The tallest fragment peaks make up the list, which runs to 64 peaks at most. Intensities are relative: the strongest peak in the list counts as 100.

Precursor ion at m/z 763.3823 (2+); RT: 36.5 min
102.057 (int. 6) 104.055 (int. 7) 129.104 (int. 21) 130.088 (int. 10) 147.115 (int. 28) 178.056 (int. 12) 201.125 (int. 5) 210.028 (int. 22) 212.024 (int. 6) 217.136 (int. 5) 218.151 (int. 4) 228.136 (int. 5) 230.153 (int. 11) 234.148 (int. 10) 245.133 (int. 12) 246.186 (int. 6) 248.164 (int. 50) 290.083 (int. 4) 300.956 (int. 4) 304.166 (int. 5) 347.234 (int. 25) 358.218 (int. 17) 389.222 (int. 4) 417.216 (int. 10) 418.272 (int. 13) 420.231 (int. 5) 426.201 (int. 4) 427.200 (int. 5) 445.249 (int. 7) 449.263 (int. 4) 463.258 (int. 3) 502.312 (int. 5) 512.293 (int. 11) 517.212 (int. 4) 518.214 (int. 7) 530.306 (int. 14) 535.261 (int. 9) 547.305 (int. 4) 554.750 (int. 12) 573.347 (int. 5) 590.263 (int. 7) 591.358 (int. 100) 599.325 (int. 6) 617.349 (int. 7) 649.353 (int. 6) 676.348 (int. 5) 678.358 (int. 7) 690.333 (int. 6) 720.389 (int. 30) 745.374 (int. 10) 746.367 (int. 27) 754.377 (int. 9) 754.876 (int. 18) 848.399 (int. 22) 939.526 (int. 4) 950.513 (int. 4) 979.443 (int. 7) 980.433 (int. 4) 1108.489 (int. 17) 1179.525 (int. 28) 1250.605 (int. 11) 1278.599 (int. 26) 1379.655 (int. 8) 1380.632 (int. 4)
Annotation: Imm-E 102.06, Imm-M 104.06, y1-18 129.10, y1-17 130.09, y1 147.12, y2-18 230.15, y2 248.16, y3 347.23, y4 418.27, b4 547.31, b9^2+ 554.75, b10^2+ 590.26, b5 676.35, y6 678.36, b12^2+ 690.33, precursor-18^2+ 754.38, b7 848.40, b8 979.44, b9 1108.49, b10 1179.53, a11 1250.61, b11 1278.60, b12 1379.66
Top candidate: RYLNEGDMEAVTK (0.99)
Modified residues: none
Elemental formula: C64H104N18O23S
Calculated monoisotopic mass: 1524.7242 Da
Share of listed intensity explained: 44%
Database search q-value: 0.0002
Residues the ladder does not order: R1-N4, G6-D7

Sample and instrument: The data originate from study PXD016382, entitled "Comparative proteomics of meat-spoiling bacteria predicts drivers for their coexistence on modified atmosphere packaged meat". Sample conditions: material: bacterial cells; medium: meat simulation medium; time: exponential growth phase. Peptides were generated by digestion with trypsin. The peptide ions were fragmented by HCD; the mass spectrometer was Q Exactive HF-X.